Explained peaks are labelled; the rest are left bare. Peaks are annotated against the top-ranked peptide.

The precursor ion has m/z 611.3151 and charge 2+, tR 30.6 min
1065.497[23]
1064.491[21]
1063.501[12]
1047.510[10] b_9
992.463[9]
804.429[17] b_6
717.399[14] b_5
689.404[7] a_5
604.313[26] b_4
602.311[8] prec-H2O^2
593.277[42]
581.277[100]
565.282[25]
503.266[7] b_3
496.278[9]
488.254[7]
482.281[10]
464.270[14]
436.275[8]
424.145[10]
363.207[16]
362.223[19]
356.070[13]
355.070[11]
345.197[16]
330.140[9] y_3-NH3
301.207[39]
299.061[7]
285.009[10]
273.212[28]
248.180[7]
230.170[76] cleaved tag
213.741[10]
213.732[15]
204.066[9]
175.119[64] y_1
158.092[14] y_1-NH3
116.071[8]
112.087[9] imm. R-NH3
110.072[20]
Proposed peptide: (tmt)-GSETLSAGDR
Certainty: confident, 99%
Mods: a TMT 6/10/11-plex tag on the N-terminus
Elemental formula: C46[13C]4H85N14[15N]O20
Theoretical neutral mass: 1220.6200 Da
Precursor error: -3.5 ppm
Explained intensity: 33%
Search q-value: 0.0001
Protein match: Obscurin (OBSCN, A0A9L0SKN7)
Residues: 4513-4522
Measured neutral mass: 1220.616 Da

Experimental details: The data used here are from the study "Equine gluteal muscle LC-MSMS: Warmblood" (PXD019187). Organism: Equus caballus. The study asks which molecular changes drive myofibrillar myopathy (MFM) in Warmblood horses. Gluteus medius biopsies from 5 MFM and 4 control Warmblood horses were profiled by TMT10 quantitative proteomics alongside a separate mRNA-seq dataset. Sample details: strain: Warmblood; material: gluteus medius muscle; mixed groups: myofibrillar myopathy and control horses in one TMT10 set; extract: RIPA buffer protein extract, tryptic peptides. The digest was prepared with trypsin. Instrument | Q Exactive HF.